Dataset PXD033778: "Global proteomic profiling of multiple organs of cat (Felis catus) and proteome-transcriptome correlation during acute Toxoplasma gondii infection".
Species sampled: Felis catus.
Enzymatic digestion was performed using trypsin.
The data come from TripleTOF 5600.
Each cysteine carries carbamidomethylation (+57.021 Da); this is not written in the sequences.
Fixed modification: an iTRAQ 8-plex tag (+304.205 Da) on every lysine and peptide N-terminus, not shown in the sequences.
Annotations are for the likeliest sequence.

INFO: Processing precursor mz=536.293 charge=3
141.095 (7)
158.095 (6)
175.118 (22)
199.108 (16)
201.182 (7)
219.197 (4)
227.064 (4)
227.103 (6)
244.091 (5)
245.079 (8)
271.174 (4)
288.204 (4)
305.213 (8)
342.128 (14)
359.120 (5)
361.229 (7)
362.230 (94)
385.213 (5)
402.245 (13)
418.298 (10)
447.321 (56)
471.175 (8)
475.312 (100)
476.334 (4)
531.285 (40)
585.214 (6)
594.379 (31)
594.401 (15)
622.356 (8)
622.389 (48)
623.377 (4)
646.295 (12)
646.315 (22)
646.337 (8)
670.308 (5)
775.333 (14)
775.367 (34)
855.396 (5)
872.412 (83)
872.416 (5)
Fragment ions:
175.118,y(1) +R
288.204,y(2) +L
402.245,y(3) +N
531.285,y(4) +E
646.315,y(5) +D
775.367,y(6) +E
872.412,y(7) +P
362.230,b(1) +G
475.312,b(2) +L
622.389,b(3) +F
158.095,y(1)-NH3
271.174,y(2)-NH3
385.213,y(3)-NH3
855.396,y(7)-NH3
447.321,a(2)
594.401,a(3)
199.108,internal PE-CO
227.103,internal PE
244.091,internal EN
342.128,internal PED
359.120,internal DEN
471.175,internal PEDE
585.214,internal PEDEN
305.213,intact tag
Candidate: GLFLPEDENLR 99%
PTMs: only the fixed ones
Matched intensity: 82%
Bond coverage: 10 of 10
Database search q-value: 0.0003
Protein's organism: Felis catus
Residues whose order the peaks leave open: none